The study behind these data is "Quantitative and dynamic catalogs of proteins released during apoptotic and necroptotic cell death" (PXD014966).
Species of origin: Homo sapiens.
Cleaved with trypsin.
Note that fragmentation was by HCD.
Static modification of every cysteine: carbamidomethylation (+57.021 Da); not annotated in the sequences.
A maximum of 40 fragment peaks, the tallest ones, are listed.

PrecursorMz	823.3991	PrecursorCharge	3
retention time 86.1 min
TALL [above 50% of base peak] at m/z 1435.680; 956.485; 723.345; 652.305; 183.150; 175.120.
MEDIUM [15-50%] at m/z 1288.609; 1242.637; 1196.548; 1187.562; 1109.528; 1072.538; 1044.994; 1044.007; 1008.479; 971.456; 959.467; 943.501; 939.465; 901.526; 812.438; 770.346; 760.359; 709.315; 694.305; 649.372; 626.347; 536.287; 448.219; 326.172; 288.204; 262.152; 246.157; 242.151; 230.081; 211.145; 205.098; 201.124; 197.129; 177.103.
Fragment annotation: {"y1": 175.120, "b3": 242.151, "y2": 262.152, "y4": 448.219, "b7": 626.347, "y6": 652.305, "y7": 723.345, "y10": 1008.479, "y11": 1109.528, "y12": 1196.548}
Top candidate: LAGADVVLGVEM(+15.99)TSTGEVAGFGESR (confidence 0.90)
Molecular formula: C104H170N28O39S; Theoretical neutral mass: 2467.1901 Da; Error: -5.9 ppm; Matched intensity: 27%; Cleavages seen: 10 of 24; Source protein: Multifunctional protein CAD (CAD, P27708); Protein positions: 1271-1295; Species: Homo sapiens